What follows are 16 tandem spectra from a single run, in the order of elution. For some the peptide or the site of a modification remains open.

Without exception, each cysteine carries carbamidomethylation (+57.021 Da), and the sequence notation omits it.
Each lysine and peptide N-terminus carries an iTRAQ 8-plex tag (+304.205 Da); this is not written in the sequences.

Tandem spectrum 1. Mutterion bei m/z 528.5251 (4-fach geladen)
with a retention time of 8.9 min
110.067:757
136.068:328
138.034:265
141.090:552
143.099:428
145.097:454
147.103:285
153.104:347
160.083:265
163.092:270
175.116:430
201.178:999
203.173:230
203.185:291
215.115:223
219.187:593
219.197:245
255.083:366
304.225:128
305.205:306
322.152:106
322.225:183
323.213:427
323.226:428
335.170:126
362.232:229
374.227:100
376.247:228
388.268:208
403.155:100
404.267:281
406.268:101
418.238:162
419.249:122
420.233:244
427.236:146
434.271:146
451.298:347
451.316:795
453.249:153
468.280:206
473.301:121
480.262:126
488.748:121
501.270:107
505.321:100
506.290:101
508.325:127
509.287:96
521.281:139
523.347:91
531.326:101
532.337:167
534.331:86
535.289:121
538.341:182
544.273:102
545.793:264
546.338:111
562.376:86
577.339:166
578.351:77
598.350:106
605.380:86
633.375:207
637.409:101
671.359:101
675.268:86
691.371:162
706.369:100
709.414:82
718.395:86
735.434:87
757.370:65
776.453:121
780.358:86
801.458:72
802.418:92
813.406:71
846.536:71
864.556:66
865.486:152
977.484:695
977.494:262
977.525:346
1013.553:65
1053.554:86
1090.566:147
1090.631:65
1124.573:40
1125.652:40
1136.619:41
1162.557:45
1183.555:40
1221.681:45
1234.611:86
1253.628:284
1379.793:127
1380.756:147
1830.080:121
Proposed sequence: TREGNDLYMEM[Oxidation]K (highly likely)
Peak identities: 451.316: y_1 +K | 598.350: y_2 +M[Oxidation] | 406.268: b_1 +T | 977.494: b_6 | 1090.566: b_7 +L | 545.793: b_7^2 | 1253.628: b_8 +Y | 757.370: b_10^2 +ME

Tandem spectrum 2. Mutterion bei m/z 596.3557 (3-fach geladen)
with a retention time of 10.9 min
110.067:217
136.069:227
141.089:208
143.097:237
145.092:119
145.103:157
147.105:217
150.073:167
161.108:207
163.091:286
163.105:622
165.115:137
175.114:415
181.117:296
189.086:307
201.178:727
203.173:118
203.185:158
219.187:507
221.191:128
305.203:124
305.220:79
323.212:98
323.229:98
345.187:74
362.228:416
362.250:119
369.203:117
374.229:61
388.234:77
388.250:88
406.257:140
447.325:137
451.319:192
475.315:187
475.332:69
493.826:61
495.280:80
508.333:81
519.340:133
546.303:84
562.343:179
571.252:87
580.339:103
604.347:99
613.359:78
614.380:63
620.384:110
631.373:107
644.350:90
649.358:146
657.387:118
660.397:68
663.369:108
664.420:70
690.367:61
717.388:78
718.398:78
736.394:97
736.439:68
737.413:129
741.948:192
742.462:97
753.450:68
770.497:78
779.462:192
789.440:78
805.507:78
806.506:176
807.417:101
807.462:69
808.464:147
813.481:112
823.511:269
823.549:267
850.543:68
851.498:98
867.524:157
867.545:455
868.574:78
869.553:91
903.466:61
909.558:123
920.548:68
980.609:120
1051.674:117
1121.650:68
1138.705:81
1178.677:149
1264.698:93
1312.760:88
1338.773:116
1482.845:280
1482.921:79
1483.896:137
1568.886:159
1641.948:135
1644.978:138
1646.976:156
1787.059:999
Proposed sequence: GISSSALPYKR (almost certain)
Peak identities: 770.497: y_3 +YKR | 867.545: y_4 +P | 980.609: y_5 +L | 1051.674: y_6 +A | 1138.705: y_7 +S | 613.359: y_8^2 +S | 1312.760: y_9 +S | 362.228: b_1 +G | 475.315: b_2 +I | 562.343: b_3 +S | 807.462: b_6 +SSA | 920.548: b_7 +L | 753.450: y_3-17 | 1121.650: y_7-17 | 604.347: y_8-18^2 | 631.373: b_4-18 | 718.398: b_5-18 | 789.440: b_6-18 | 447.325: a_2 | 779.462: a_6

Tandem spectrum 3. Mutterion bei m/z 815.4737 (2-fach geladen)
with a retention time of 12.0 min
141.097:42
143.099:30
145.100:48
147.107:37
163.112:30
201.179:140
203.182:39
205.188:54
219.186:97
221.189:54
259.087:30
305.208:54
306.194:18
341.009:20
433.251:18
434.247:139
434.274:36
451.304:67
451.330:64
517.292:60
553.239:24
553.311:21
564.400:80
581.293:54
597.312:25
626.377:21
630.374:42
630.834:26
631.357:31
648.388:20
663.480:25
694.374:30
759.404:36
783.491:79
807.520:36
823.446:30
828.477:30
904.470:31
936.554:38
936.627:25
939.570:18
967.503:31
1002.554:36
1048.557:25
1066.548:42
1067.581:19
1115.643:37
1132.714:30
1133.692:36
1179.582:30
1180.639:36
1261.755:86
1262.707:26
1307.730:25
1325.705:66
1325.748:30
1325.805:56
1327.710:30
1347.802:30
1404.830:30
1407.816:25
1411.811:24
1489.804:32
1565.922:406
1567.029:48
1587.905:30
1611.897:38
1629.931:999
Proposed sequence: EM[Oxidation]IESGVIK (highly likely)
Peak identities: 564.400: y_2 +IK | 663.480: y_3 +V | 807.520: y_5 +SG | 936.554: y_6 +E | 434.247: b_1 +E | 581.293: b_2 +M[Oxidation] | 694.374: b_3 +I | 1066.548: b_7 | 517.292: b_2-64 | 630.374: b_3-64 | 1629.931: prec

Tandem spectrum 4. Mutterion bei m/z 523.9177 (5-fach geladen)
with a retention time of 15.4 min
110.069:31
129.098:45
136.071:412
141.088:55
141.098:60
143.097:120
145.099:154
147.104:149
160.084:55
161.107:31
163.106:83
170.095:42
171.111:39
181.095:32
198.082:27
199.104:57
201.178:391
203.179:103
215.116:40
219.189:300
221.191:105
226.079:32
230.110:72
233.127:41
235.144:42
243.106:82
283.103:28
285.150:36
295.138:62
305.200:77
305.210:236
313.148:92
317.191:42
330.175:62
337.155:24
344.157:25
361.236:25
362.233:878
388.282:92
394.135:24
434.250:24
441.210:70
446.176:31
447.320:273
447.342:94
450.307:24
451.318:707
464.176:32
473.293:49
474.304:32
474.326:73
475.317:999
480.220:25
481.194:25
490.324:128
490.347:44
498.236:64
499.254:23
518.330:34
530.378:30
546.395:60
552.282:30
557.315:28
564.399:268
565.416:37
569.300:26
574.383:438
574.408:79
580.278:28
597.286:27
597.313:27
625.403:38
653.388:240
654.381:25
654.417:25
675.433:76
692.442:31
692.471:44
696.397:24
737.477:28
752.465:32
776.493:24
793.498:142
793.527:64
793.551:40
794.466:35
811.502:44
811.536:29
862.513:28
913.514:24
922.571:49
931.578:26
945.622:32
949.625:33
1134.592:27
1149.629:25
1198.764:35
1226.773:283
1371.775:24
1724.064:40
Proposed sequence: GIVYGKPTNQGVTQLK (almost certain)
Peak identities: 451.318: y_1 +K | 564.399: y_2 +L | 692.471: y_3 +Q | 793.498: y_4 +T | 362.233: b_1 +G | 475.317: b_2 +I | 574.383: b_3 +V | 794.466: b_5 +YG | 1226.773: b_6 +K | 862.513: b_11^2 | 675.433: y_3-17 | 776.493: y_4-17 | 931.578: y_6-18 | 1371.775: y_10-18 | 447.320: a_2 | 546.395: a_3 | 243.106: int(NQ) | 295.138: int(PTN-18) | 313.148: int(PTN) | 344.157: int(TNQ) | 441.210: int(PTNQ) | 490.324: int(GK) | 653.388: int(YGK) | 305.210: whole tag

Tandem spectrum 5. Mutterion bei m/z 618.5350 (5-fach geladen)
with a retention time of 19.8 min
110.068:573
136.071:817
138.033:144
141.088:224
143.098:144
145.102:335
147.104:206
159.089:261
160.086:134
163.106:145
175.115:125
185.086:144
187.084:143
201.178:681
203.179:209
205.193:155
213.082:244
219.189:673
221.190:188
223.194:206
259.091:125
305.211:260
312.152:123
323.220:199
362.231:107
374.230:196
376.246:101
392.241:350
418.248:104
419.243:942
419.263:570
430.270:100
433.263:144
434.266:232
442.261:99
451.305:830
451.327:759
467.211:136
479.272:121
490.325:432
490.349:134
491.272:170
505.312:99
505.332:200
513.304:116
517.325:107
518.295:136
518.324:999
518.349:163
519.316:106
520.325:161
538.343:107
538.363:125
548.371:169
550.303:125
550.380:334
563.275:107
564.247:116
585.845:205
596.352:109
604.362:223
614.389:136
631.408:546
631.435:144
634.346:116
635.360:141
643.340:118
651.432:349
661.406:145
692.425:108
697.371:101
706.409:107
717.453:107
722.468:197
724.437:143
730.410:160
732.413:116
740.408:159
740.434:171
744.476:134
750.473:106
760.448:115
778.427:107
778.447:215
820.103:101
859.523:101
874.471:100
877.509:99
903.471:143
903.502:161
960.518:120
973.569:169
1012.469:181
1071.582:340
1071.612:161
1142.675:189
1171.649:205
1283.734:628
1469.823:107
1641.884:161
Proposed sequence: NVIIWGNHSSTQYPDVNHATVK (highly likely)
Protein match: Malate dehydrogenase (Ahy_A09g043413, A0A445BI73) | Protein's organism: Arachis hypogaea
Peak identities: 451.327: y_1 +K | 550.380: y_2 +V | 651.432: y_3 +T | 722.468: y_4 +A | 859.523: y_5 +H | 430.270: y_5^2 | 973.569: y_6 +N | 419.263: b_1 +N | 518.324: b_2 +V | 631.408: b_3 +I | 1641.884: b_12 | 634.346: y_9-17^2 | 614.389: b_3-17 | 490.325: a_2 | 159.089: imm(W) | 305.211: whole tag

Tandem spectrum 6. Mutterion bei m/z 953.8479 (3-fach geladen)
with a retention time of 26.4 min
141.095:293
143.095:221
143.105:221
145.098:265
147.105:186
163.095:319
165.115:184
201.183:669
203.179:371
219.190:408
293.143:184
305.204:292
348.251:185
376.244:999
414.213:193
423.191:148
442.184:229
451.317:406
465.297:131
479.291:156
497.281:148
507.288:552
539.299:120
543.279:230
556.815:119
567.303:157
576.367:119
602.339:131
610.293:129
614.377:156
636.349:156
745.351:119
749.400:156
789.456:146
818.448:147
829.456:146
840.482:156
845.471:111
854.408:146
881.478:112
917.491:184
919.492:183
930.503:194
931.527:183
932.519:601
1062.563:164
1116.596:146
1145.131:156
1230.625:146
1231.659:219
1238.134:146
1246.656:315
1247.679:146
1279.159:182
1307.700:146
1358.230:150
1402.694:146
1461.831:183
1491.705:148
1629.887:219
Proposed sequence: AMPNVLM[Oxidation]LRPADGNETAGSYK (highly likely)
Peak identities: 451.317: y_1 +K | 614.377: y_2 +Y | 829.456: y_5 +AGS | 930.503: y_6 +T | 1230.625: y_9 +GNE | 376.244: b_1 +A | 507.288: b_2 +M | 1629.887: b_12 | 1062.563: y_17-18^2 | 749.400: b_11-17^2 | 348.251: a_1 | 479.291: a_2

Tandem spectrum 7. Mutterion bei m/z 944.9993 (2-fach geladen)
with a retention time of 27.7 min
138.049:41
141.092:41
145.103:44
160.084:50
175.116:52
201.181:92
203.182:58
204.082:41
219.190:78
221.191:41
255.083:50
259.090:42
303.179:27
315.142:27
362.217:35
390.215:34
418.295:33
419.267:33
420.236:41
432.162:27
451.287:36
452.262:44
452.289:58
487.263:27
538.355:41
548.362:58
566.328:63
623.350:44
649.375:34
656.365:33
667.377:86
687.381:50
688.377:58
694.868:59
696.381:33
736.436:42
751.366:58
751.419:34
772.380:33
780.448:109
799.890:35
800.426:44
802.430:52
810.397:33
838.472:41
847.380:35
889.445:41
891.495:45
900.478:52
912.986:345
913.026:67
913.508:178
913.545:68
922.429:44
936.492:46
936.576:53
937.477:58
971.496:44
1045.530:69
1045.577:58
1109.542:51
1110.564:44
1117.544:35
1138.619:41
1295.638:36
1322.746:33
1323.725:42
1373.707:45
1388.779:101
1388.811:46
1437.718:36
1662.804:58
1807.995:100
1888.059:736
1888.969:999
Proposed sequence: FNTIGVSDAISM[Oxidation]GTR (highly likely)
Peak identities: 175.116: y_1 +R | 751.366: y_7 | 1109.542: y_11 | 1437.718: y_14 +NTI | 452.289: b_1 +F | 566.328: b_2 +N | 667.377: b_3 +T | 780.448: b_4 +I | 1138.619: b_8 | 1322.746: b_10 +AI | 687.381: y_7-64 | 889.445: y_9-64 | 1373.707: y_14-64 | 649.375: b_3-18 | 936.492: prec-17^2

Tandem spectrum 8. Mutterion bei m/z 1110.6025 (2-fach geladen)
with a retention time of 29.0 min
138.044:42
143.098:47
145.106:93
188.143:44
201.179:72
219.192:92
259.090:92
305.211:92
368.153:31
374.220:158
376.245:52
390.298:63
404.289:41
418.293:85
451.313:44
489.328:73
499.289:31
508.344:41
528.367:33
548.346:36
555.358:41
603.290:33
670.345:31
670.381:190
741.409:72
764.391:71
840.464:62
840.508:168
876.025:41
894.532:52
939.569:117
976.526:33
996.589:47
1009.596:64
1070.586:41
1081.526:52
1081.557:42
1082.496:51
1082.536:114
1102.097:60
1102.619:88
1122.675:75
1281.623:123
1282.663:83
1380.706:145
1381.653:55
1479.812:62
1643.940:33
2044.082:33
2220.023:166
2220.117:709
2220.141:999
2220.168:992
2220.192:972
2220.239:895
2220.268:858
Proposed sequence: IHDAVVTVPAYFNDAQR (highly likely)
Peak identities: 374.220: y_3 +AQR | 603.290: y_5 +ND | 1081.526: y_9 | 1281.623: y_11 +TV | 1380.706: y_12 +V | 418.293: b_1 +I | 555.358: b_2 +H | 670.381: b_3 +D | 741.409: b_4 +A | 840.508: b_5 +V | 939.569: b_6 +V | 390.298: a_1 | 1102.097: prec-17^2 | 2220.192: prec

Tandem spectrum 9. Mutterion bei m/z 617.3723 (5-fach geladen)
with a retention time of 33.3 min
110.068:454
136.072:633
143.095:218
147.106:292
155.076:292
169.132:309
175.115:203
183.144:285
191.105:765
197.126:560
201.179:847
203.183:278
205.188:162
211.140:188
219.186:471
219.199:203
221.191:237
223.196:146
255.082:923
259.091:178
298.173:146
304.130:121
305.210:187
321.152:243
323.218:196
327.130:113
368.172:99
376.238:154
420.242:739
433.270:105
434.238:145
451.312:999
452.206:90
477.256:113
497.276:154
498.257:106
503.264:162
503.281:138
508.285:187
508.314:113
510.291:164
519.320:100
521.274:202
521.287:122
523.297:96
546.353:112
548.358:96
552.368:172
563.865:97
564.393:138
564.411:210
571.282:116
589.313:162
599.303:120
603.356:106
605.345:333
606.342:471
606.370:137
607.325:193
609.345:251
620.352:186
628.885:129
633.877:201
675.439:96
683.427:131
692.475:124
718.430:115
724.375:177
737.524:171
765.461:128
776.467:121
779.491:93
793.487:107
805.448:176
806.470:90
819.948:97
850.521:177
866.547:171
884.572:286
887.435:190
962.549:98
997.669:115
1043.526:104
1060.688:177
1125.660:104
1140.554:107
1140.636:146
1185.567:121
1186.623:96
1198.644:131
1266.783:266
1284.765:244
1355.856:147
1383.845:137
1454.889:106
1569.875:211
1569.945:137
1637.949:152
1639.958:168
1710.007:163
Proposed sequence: KFIEGTVADSAPVVPISAQLK (almost certain)
Protein match: protein-synthesizing GTPase (Ahy_A05g025646, A0A445D960) | Protein's organism: Arachis hypogaea
Peak identities: 451.312: y_1 +K | 564.411: y_2 +L | 850.521: y_5 +SAQ | 1060.688: y_7 +PI | 1355.856: y_10 +PVV | 737.524: b_1 +K | 884.572: b_2 +F | 997.669: b_3 +I | 563.865: b_4^2 +E | 1284.765: b_6 +GT | 1383.845: b_7 +V | 1454.889: b_8 +A | 962.549: b_13^2 | 675.439: y_3-17 | 806.470: y_13-17^2 | 1266.783: b_6-18 | 633.877: b_6-18^2 | 683.427: b_7-18^2 | 776.467: b_9-18^2

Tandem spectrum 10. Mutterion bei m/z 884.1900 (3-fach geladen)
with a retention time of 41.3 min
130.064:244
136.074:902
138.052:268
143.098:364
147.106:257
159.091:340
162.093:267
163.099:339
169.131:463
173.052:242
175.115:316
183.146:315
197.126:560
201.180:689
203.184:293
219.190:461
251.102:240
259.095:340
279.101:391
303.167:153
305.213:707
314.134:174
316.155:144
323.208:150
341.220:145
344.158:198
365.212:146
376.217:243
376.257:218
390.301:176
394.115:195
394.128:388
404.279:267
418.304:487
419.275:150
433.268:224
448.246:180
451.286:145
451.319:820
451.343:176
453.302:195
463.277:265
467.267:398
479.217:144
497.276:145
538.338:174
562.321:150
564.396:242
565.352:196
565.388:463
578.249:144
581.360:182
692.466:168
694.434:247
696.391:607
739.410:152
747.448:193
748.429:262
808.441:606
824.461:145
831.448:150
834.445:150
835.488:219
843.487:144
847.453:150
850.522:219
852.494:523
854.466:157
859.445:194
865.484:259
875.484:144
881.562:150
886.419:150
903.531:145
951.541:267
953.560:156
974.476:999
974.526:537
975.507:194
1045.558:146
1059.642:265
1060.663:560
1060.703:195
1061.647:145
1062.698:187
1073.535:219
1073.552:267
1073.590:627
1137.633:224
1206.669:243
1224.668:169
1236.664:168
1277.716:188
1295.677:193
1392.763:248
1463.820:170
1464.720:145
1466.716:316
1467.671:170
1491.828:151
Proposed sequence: FIEGTVADSAPVVPISAQLK (highly likely)
Protein match: protein-synthesizing GTPase (Ahy_A05g025646, A0A445D960) | Protein's organism: Arachis hypogaea
Peak identities: 451.319: y_1 +K | 564.396: y_2 +L | 692.466: y_3 +Q | 850.522: y_5 +SA | 1060.663: y_7 +PI | 852.494: b_5 | 951.541: b_6 +V | 1295.677: b_10 | 1491.828: b_12 +PV | 305.213: whole tag

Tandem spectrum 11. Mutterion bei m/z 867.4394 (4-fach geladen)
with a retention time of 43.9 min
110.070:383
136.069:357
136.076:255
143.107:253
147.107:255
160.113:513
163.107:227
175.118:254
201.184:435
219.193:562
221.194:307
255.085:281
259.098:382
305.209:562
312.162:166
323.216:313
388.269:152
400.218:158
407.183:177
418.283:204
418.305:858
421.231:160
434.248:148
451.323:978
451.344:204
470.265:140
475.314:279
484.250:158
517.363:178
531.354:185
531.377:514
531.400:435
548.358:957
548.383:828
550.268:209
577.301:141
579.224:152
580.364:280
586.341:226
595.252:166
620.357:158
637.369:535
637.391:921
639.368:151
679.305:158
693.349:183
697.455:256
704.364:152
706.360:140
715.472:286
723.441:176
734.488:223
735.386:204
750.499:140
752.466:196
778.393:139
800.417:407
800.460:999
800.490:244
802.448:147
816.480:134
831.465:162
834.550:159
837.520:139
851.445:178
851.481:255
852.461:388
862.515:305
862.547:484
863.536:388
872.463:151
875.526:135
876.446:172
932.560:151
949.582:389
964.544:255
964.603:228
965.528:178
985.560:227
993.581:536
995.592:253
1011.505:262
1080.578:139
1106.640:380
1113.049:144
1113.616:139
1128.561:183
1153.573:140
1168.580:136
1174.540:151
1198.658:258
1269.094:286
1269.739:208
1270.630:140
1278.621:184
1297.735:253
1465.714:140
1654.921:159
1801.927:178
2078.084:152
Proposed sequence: IIPSFMIQGGDFTHGNGM[Oxidation]GGESIYGEK (highly likely)
Protein match: Peptidyl-prolyl cis-trans isomerase (Ahy_A01g004413, A0A445EW07) | Protein's organism: Arachis hypogaea
Peak identities: 451.323: y_1 +K | 580.364: y_2 +E | 637.391: y_3 +G | 800.460: y_4 +Y | 418.305: b_1 +I | 531.377: b_2 +I | 715.472: b_4 +PS | 862.547: b_5 +F | 993.581: b_6 +M | 1106.640: b_7 +I | 620.357: y_3-17 | 697.455: b_4-18 | 1269.094: b_22-17^2 | 834.550: a_5 | 851.445: prec-64^4 | 110.070: imm(H) | 136.076: imm(Y)

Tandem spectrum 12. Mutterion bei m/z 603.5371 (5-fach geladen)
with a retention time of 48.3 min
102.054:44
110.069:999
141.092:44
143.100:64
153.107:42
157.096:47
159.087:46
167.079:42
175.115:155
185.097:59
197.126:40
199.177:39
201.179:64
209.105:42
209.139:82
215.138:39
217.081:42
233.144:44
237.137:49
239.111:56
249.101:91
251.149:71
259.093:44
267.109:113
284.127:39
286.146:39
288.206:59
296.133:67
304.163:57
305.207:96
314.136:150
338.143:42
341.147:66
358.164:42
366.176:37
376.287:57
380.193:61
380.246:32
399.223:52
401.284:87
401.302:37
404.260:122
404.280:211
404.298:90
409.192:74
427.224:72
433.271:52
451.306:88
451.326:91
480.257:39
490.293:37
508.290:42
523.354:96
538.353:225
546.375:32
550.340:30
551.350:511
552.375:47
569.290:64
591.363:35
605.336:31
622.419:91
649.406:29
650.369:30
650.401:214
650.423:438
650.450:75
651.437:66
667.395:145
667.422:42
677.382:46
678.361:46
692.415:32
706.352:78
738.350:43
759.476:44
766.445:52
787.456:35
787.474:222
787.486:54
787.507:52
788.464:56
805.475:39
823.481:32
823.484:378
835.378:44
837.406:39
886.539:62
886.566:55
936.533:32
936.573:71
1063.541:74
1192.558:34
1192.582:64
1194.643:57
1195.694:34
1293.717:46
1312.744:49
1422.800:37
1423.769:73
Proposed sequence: VFVHVPSEIAAHEVEEIGVEHLLR (almost certain)
Peak identities: 288.206: y_2 +LR | 401.284: y_3 +L | 538.353: y_4 +H | 667.395: y_5 +E | 766.445: y_6 +V | 823.481: y_7 +G | 936.573: y_8 +I | 1194.643: y_10 +EE | 1293.717: y_11 +V | 404.280: b_1 +V | 551.350: b_2 +F | 650.423: b_3 +V | 787.474: b_4 +H | 886.539: b_5 +V | 1312.744: b_9 | 650.369: y_5-17 | 805.475: y_7-18 | 787.456: b_12-18^2 | 376.287: a_1 | 523.354: a_2 | 622.419: a_3 | 157.096: int(GV) | 209.105: int(AH) | 209.139: int(VH-28) | 217.081: int(SE) | 237.137: int(VH) | 249.101: int(HE-18) | 251.149: int(HL) | 259.093: int(EE) | 267.109: int(HE) | 314.136: int(PSE) | 358.164: int(EVE) | 366.176: int(HEV) | 380.193: int(EHL) | 399.223: int(EIGV) | 569.290: int(PSEIAA) | 102.054: imm(E) | 110.069: imm(H)

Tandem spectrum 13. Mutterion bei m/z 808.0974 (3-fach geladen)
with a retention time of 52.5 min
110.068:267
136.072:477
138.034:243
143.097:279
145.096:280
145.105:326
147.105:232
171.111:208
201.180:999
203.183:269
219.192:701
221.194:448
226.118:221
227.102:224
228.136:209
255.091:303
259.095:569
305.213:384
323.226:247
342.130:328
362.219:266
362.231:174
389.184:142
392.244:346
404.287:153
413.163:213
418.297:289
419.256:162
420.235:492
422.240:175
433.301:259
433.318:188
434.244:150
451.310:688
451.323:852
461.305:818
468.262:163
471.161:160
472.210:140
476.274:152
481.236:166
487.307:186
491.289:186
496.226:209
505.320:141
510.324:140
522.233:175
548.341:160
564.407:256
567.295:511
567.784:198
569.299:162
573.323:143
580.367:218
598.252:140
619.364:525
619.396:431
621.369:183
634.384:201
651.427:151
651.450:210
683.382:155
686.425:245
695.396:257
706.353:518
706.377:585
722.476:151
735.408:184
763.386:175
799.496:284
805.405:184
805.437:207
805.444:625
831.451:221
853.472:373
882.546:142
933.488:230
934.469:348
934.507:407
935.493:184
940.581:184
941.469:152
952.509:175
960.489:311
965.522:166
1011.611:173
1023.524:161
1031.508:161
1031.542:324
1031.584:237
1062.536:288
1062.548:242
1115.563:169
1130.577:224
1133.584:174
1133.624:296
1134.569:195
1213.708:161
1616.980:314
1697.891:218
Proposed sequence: DATNVEQAFMAMSASIK (highly likely)
Peak identities: 451.323: y_1 +K | 564.407: y_2 +I | 651.427: y_3 +S | 722.476: y_4 +A | 420.235: b_1 +D | 706.377: b_4 +ATN | 805.437: b_5 +V | 934.469: b_6 +E | 1062.536: b_7 +Q | 1133.584: b_8 +A | 1115.563: b_8-18 | 392.244: a_1 | 305.213: whole tag

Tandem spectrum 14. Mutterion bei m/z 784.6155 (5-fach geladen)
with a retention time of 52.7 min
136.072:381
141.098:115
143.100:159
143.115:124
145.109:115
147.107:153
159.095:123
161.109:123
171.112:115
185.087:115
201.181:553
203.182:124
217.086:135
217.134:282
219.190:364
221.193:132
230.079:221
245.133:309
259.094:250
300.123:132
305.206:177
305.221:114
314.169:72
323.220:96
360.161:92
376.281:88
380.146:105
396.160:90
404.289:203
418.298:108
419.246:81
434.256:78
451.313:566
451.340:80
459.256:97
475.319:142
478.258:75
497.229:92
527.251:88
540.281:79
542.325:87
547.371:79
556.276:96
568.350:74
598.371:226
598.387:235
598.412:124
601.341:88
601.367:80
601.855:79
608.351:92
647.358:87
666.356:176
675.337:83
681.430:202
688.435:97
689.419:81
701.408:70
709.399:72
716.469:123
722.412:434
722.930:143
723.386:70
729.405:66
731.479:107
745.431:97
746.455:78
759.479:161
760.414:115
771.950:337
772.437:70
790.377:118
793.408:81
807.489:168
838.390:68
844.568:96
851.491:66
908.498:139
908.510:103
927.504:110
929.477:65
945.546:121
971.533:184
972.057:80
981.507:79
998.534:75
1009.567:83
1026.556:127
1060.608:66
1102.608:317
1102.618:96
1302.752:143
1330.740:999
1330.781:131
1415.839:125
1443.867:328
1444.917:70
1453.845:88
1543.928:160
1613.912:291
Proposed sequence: VALQRDDVELVAVNDPFITTDYMTYM[Oxidation]FK (highly likely)
Peak identities: 451.313: y_1 +K | 598.387: y_2 +F | 745.431: y_3 +M[Oxidation] | 908.498: y_4 +Y | 404.289: b_1 +V | 475.319: b_2 +A | 716.469: b_4 +LQ | 1102.618: b_7 +RDD | 601.341: b_8^2 +V | 1330.740: b_9 +E | 722.412: b_10^2 +L | 771.950: b_11^2 +V | 1613.912: b_12 +A | 971.533: b_15^2 +VND | 681.430: y_3-64 | 376.281: a_1 | 380.146: int(TDY) | 396.160: int(YMT) | 675.337: int(PFITTD)

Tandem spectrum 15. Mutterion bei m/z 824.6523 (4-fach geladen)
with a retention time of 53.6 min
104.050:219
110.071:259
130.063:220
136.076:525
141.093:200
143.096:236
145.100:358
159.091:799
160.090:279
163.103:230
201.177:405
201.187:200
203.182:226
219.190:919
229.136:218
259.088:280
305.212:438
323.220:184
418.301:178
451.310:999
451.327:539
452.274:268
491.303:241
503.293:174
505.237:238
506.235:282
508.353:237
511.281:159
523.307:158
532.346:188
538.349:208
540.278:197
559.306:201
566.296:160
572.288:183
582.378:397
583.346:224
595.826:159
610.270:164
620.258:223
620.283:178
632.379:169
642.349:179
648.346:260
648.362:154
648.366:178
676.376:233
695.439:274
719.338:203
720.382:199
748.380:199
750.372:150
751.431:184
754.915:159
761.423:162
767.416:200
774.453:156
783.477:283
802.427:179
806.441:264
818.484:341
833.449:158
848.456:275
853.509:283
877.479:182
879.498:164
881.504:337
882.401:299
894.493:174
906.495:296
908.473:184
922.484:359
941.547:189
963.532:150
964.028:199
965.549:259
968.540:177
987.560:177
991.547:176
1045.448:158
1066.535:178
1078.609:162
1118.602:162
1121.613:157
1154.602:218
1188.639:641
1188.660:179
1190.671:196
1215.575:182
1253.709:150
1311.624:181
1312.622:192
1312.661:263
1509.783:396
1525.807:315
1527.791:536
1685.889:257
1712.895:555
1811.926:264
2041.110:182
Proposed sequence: GM[Oxidation]GLSVGTMIAGWDETGPGLYYVDSEGGR (more likely than not); GMGLSVGTM[Oxidation]IAGWDETGPGLYYVDSEGGR (less likely)
Peak identities under the best match: 505.237: y_5 | 620.258: y_6 +D | 719.338: y_7 +V | 882.401: y_8 +Y | 1045.448: y_9 +Y | 1215.575: y_11 +GL | 1312.622: y_12 +P | 566.296: b_3 +GM[Oxidation]G | 922.484: b_7 | 1154.602: b_9 +TM | 136.076: imm(Y) | 159.091: imm(W) | 305.212: whole tag

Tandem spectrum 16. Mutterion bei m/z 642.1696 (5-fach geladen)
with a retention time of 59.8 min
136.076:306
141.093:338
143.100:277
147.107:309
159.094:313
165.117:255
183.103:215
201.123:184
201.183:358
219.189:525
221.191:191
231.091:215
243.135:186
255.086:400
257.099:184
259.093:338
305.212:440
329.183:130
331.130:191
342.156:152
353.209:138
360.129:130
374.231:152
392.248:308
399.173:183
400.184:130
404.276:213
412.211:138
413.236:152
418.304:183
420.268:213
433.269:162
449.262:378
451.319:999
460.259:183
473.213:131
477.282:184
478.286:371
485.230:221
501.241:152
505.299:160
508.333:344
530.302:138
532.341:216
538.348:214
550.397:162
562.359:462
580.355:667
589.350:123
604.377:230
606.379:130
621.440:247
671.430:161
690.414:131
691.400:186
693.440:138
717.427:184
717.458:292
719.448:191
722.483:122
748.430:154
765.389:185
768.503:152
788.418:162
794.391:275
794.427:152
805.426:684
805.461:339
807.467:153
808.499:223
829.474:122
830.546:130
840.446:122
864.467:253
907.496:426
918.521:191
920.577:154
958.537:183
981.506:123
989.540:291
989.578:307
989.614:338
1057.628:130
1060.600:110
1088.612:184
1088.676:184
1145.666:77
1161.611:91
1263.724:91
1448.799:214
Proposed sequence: SGLQDLAVLTGGDLITEELGLNLEK (almost certain)
Peak identities: 451.319: y_1 +K | 580.355: y_2 +E | 693.440: y_3 +L | 920.577: y_5 +LN | 392.248: b_1 +S | 449.262: b_2 +G | 562.359: b_3 +L | 690.414: b_4 +Q | 805.426: b_5 +D | 918.521: b_6 +L | 989.540: b_7 +A | 1088.612: b_8 +V | 829.474: y_12-18^2 | 788.418: b_5-17 | 329.183: int(LTGG) | 413.236: int(ELGL) | 305.212: whole tag

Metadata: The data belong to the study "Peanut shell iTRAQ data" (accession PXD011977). Biological source: Arachis hypogaea. Proteomic identification and quantitation of peanut shells under different treatment conditions. Samples were iTRAQ-labelled, pooled into two multiplexed sets, and each set was separated into high-pH reversed-phase fractions analysed by LC-MS/MS. Sample details: run type: fraction series; material: shell; extract: high-pH reversed-phase peptide fraction; itraq channels: mixed treatment conditions. Proteins were proteolysed with trypsin. The mass spectrometer used for acquisition was TripleTOF 5600.